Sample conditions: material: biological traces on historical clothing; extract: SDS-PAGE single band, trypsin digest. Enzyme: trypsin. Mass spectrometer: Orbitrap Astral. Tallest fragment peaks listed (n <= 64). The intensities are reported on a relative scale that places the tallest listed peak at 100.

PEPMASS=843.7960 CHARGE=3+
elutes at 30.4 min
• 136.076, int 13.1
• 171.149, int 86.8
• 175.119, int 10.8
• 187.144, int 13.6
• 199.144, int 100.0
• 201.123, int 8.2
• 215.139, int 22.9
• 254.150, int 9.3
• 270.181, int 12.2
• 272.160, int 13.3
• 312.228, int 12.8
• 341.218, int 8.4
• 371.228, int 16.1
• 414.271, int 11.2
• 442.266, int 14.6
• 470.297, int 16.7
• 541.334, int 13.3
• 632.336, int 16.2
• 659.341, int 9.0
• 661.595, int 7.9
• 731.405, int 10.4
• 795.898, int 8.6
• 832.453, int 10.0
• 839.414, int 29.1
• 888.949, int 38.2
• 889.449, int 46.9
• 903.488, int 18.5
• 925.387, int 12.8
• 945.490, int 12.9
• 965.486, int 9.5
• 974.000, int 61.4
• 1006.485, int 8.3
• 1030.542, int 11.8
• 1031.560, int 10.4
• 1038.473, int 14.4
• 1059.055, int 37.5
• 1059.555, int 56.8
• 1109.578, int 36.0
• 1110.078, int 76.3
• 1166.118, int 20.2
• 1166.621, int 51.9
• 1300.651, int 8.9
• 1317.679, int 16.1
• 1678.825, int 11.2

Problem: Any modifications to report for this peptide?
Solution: Yes. On the peptide: carbamidomethylation on C11.

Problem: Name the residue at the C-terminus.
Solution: Arginine, symbol R.

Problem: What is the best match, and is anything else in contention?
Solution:
1) VVITGLGIVSC[Carbamidomethyl]LGNDKATVTENLR, probability 99%

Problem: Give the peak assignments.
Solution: 171.149 = a2 | 175.119 = y1 | 187.144 = int(IT-CO) | 199.144 = b2 | 201.123 = int(TV) | 215.139 = int(IT) | 254.150 = int(ITG-H2O) | 270.181 = int(GIV) | 272.160 = int(ITG) | 312.228 = b3 | 341.218 = int(GLGI) | 371.228 = int(VITG) | 470.297 = b5 | 632.336 = y5 | 659.341 = y12(2+) | 731.405 = y6 | 795.898 = y14(2+) | 832.453 = y7 | 839.414 = y15(2+) | 888.949 = y16(2+) | 889.449 = y16(2+) M+1 | 903.488 = y8 | 945.490 = y17(2+) | 965.486 = y18-NH3(2+) | 974.000 = y18(2+) | 1030.542 = y19(2+) | 1059.055 = y20(2+) | 1059.555 = y20(2+) M+1 | 1109.578 = y21(2+) | 1110.078 = y21(2+) M+1 | 1166.118 = y22(2+) | 1166.621 = y22(2+) M+1 | 1300.651 = y12-NH3 | 1317.679 = y12

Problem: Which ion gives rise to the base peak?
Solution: m/z 199.144 represents b2, namely the first 2 residues (VV), charge 1+.

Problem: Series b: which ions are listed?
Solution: b2, b3 and b5.

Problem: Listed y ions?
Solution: y1, y5, y6, y7, y8, y12, y14, y15, y16, y17, y18, y19, y20, y21 and y22.

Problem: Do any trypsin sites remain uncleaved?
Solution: 1 missed, following K16.